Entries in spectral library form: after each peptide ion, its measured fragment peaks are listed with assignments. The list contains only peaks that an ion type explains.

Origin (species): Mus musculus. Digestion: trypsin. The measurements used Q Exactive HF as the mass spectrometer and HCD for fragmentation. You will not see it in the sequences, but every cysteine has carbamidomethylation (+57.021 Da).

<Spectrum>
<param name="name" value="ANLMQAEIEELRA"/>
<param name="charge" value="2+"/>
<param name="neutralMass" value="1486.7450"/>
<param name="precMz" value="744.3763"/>
<masses>169.062 186.088 246.158 271.178 299.173 359.242 488.284 520.773 617.324 730.415 859.456 930.495 1040.544 1041.518 1058.550 1189.595</masses>
<heights>14 100 7 10 75 20 15 6 29 26 47 79 6 18 92 63</heights>
<assignment>"b(2)-NH3" "b(2)" "y(2)" "a(3)" "b(3)" "y(3)" "y(4)" "y(9)-H2O++" "y(5)" "y(6)" "y(7)" "y(8)" "y(9)-H2O" "y(9)-NH3" "y(9)" "y(10)"</assignment>
</Spectrum>
Probability: 0.90